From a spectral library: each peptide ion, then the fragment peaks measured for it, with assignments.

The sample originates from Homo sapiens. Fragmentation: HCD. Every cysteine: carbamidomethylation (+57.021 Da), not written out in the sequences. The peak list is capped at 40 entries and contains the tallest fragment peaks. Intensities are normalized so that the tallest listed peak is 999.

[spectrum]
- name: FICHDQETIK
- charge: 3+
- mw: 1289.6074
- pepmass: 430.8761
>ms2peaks
102.055	54 [Imm-E]
110.071	80 [Imm-H]
120.080	999 [Imm-F]
129.102	269 [y1-H2O]
130.086	116 [y1-NH3]
136.075	59
147.112	192 [y1]
215.138	55 [internal TI]
233.164	262 [a2]
233.660	40
249.157	96
260.194	38 [y2]
261.159	40 [b2]
298.095	85 [internal CH]
301.164	80 [y5-NH3++]
361.242	43 [y3]
370.898	64
424.547	38
435.718	181 [y7++]
467.241	66
506.725	85 [y8-H2O++]
507.223	109 [y8-NH3++]
515.733	530 [y8++]
524.754	256
532.733	43
538.253	50
572.275	251 [y9++]
580.271	85
586.773	57
589.274	470
590.800	76
601.318	107 [y5-NH3]
618.344	55 [y5]
658.334	61
733.371	141 [y6]
753.263	39
771.274	62
866.339	42
870.429	138 [y7]
884.349	50
Confidence in the match: near certain, 99%

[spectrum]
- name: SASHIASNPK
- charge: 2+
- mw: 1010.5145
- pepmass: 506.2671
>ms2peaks
110.072	804 [Imm-H]
129.103	559 [y1-H2O]
130.087	210 [y1-NH3]
131.082	445 [a2]
133.044	155
143.119	146
147.113	479 [y1]
159.077	275 [b2]
175.120	344
197.104	184 [internal SH-CO]
225.099	322 [internal SH]
226.156	257 [y2-H2O]
244.166	999 [y2]
246.182	284
251.151	167 [internal HI]
260.107	339
268.166	128
355.173	257 [a4]
365.157	203 [b4-H2O]
383.168	493 [b4]
383.715	765 [y7++]
406.215	133
418.226	110 [y8-H2O++]
427.231	608 [y8++]
445.241	150 [y4]
457.253	126
462.752	122 [y9++]
468.257	131 [a5]
486.270	179
488.234	156
496.251	290 [b5]
516.278	656 [y5]
549.267	101
567.291	152 [b6]
629.362	603 [y6]
750.353	121 [b8-H2O]
766.421	165 [y7]
768.370	159 [b8]
839.350	207
853.455	112 [y8]
Confidence in the match: near certain, 99%

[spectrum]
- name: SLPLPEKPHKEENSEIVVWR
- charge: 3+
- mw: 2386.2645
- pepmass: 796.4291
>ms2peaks
101.071	90
110.071	121 [Imm-H]
120.081	93
129.102	268
136.076	390
147.113	99
173.128	716 [a2]
175.119	133 [y1]
183.149	692 [internal LP-CO]
199.108	89 [internal PE-CO]
201.123	173 [b2]
211.144	279 [internal LP]
227.102	194 [internal PE]
235.119	66 [internal PH]
240.134	70
292.129	106
298.176	152 [b3]
355.197	178 [internal PEK]
407.156	66
559.336	98 [y4]
659.678	269
672.419	82 [y5]
730.058	150
763.395	66 [y12++]
786.911	71
811.918	291 [y13++]
875.966	155 [y14++]
888.462	149
926.426	353
980.499	70 [y16-NH3++]
986.416	139
989.013	999 [y16++]
1002.538	100 [y8]
1045.558	69 [y17++]
1046.055	112 [y17++ M+1]
1094.082	222 [y18++]
1131.583	70 [y9]
1172.493	94
1260.617	115 [y10]
1622.826	131 [y13]
Confidence in the match: near certain, 99%

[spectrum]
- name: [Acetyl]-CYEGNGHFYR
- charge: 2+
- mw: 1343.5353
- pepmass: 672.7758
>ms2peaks
110.072	87 [Imm-H]
135.068	78
136.076	70 [Imm-Y]
151.022	54
158.093	54 [y1-NH3]
168.048	999
171.077	91
175.119	386 [y1]
192.048	131
204.048	77
237.070	52
258.059	51
265.065	63
311.659	86
321.091	88
331.075	72
338.183	540 [y2]
348.102	83 [b2-H2O]
366.112	238 [b2]
417.190	64 [y7-NH3++]
425.702	124 [y7++]
449.140	66
472.706	95
477.143	51 [b3-H2O]
481.218	244 [y8-H2O++]
485.252	720 [y3]
490.224	114 [y8++]
587.741	54
622.315	321 [y4]
663.771	67 [parent-H2O++]
664.269	124 [parent-NH3++]
679.332	510 [y5]
793.376	156 [y6]
833.376	148 [y7-NH3]
850.397	865 [y7]
860.298	55 [b7]
961.430	135 [y8-H2O]
962.423	172
979.440	596 [y8]
1174.474	57
Confidence in the match: near certain, 99%

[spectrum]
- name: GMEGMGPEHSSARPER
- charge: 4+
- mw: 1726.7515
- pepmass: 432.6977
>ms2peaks
102.056	79 [Imm-E]
104.054	176 [Imm-M]
110.072	232 [Imm-H]
113.072	999
120.081	137
127.087	80 [internal GP-CO]
129.103	74
136.076	167
141.066	58
147.113	43
155.082	76 [internal GP]
161.075	384 [a2]
169.061	63 [internal EG-H2O]
175.119	261 [y1]
187.072	61 [internal EG]
187.087	41
189.070	172 [b2]
219.113	57
235.109	46
274.188	130
288.204	62
289.163	49
300.102	102 [b3-H2O]
302.648	110
313.831	42 [y8+++]
369.225	52
389.196	155 [y10+++]
401.218	83 [y3]
401.713	136 [y7++]
408.203	276 [y11+++]
450.756	41
470.243	271 [y8++]
507.902	108
525.760	60 [y9-H2O++]
534.765	108 [y9++]
540.293	50 [y4-NH3]
583.291	157 [y10++]
603.293	51 [y11-NH3++]
604.289	53
611.801	310 [y11++]
Confidence in the match: near certain, 99%

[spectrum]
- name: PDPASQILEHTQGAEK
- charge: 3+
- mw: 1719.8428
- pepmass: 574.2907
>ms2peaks
129.103	158 [y1-H2O]
130.087	72 [y1-NH3]
136.076	150
141.103	128 [internal PA-CO]
143.118	64
147.113	137 [y1]
155.119	84
169.097	84 [internal PA]
183.114	115
185.093	611 [a2]
200.140	599
201.124	89
213.088	999 [b2]
228.135	224
260.198	95
283.145	75
384.190	65 [internal PASQ]
488.284	75
497.276	74 [internal PASQI]
503.598	114 [y14+++]
564.309	85
564.810	106
588.356	70
633.324	145 [y6]
666.314	103
670.847	74 [y12++]
671.347	80 [y12++ M+1]
674.409	77
688.873	128
746.385	522 [y14-NH3++]
749.388	72
754.891	724 [y14++]
770.371	126
807.920	70
812.410	77 [y15++]
812.906	87 [y15++ M+1]
813.382	90
899.425	157 [y8]
904.500	84
1012.509	144 [y9]
Confidence in the match: near certain, 99%